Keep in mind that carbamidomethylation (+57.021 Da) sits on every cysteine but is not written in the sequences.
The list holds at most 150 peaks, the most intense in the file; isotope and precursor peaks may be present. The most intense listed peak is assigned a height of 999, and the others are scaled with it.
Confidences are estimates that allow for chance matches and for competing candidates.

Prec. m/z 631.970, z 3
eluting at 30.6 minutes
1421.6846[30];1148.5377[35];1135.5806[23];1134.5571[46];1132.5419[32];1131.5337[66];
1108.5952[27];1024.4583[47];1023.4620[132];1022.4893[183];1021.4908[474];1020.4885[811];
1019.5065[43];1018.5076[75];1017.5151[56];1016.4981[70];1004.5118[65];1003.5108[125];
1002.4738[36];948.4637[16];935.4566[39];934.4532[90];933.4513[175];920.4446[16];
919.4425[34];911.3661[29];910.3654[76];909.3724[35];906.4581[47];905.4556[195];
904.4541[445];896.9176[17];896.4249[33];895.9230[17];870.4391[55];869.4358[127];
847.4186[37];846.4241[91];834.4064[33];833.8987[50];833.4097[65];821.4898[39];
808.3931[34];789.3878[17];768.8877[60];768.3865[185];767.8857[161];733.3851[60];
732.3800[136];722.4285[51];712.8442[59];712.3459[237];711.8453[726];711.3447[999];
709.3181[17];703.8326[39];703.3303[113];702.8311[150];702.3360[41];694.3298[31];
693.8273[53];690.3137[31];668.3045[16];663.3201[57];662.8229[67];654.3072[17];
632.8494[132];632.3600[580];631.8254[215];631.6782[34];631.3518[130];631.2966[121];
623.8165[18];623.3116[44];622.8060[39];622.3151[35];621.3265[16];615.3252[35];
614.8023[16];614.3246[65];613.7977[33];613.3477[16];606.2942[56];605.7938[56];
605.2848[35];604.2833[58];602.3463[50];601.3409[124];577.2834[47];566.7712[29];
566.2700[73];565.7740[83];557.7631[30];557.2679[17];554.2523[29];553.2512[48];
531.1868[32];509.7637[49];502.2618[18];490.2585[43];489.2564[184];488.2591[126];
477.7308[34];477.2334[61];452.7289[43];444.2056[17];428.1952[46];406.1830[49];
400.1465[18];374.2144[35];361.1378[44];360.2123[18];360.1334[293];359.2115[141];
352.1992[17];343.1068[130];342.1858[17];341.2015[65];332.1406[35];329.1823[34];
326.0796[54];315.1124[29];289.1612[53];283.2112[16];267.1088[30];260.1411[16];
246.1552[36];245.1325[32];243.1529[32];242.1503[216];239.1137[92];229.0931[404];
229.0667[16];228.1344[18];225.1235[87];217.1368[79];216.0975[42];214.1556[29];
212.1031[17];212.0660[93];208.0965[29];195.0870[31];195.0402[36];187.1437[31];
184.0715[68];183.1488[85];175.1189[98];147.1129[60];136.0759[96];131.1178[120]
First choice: NNMIPNGHFHKDWQR
Match probability: 99%
Modified residues: none | Calculated monoisotopic mass: 1892.8853 Da | Share of listed intensity explained: 39% | Bonds covered: 12 of 14 | Source protein: 60S ribosomal protein L13 (100116342, K7IV97) | Protein positions: 5-19 | Protein's organism: Nasonia vitripennis | Stretches of unproven order: W13-Q14
Identified fragments: y1 at 175.1189, b2-17 at 212.0660, b2 at 229.0931, y3^2 at 245.1325, a3 at 332.1406, internal-MIP at 342.1858, b3-17 at 343.1068, b3 at 360.1334, b3 M+1 at 361.1378, internal-PNGH at 406.1830, y3 at 489.2564, y3 M+1 at 490.2585, b5-17 at 553.2512, b5-17 M+1 at 554.2523, y8^2 at 577.2834, y4 at 604.2833, y4 M+1 at 605.2848, y9^2 at 605.7938, y9^2 M+1 at 606.2942, y10-17^2 at 654.3072, y10^2 at 662.8229, y10^2 M+1 at 663.3201, internal-PNGHFH at 690.3137, y11-18^2 at 702.3360, y11-17^2 at 702.8311, y11-17^2 M+1 at 703.3303, y11-17^2 M+2 at 703.8326, y11^2 at 711.3447, y11^2 M+1 at 711.8453, y11^2 M+2 at 712.3459, y11^2 M+3 at 712.8442, y5 at 732.3800, y5 M+1 at 733.3851, y12^2 at 767.8857, y12^2 M+1 at 768.3865, y12^2 M+2 at 768.8877, y13^2 at 833.4097, y6 at 869.4358, y6 M+1 at 870.4391, y7 at 1016.4981, y11 at 1421.6846

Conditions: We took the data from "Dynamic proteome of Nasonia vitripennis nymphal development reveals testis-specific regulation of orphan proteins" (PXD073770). The analysed material came from Nasonia vitripennis. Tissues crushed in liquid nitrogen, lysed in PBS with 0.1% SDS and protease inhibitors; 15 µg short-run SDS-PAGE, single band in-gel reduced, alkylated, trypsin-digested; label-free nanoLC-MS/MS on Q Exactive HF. The digest was prepared with trypsin. The experiment used Q Exactive HF as its mass spectrometer.